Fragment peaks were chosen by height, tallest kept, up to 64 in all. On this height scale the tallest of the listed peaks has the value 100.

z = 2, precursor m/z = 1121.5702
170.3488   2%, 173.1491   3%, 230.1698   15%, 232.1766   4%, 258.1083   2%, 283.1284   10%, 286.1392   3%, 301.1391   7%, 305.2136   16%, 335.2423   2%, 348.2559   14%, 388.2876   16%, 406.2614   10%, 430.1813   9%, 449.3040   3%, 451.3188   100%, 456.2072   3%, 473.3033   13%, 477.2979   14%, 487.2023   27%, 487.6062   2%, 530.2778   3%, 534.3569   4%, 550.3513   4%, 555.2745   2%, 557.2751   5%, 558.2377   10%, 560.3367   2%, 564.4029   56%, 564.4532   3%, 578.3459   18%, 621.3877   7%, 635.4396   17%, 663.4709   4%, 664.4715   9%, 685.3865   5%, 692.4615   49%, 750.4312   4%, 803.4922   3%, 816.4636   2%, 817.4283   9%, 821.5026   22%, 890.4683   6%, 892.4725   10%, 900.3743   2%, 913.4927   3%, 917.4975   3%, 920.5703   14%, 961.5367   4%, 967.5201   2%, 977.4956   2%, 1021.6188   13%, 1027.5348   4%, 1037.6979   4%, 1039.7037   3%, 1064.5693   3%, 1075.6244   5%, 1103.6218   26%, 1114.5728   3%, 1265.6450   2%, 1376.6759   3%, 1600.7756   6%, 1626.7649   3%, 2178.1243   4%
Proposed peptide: (tmtpro)-TATPQNFSNYESM(ox)K(tmtpro)
Confidence in the match: confident, 99%
Also possible: none
Mods: a TMTpro tag on the N-terminus, oxidation on M13 and a TMTpro tag on K14; Error: +1.1 ppm; Backbone bonds with an ion: 8 of 13; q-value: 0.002; Neutral mass: 2241.126 Da; Residues the ladder does not order: P4-N6, S8-N9, Y10-E11, S12-M13
Assigned peaks: intact tag 305.2136; b1+ 406.2614; a2+ 449.3040; y1+ 451.3188; b2+ 477.2979; y2-CH4SO+ 534.3569; a3+ 550.3513; b3-H2O+ 560.3367; b3+ 578.3459; y3-CH4SO+ 621.3877; y3+ 685.3865; y4-CH4SO+ 750.4312; y5-CH4SO+ 913.4927; b6+ 917.4975; y5+ 977.4956; y6-CH4SO+ 1027.5348; b7+ 1064.5693; y7-CH4SO+ 1114.5728; b9+ 1265.6450; b12-H2O+ 1626.7649

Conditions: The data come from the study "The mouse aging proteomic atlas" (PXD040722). The origin of the sample is Mus musculus. Conditions of this sample: strain: C57BL/6J; genotype: wild type; mixed in run: ages 6, 15, 24 and 30 months. The protease used was trypsin. Acquisition was done on Orbitrap Fusion Lumos.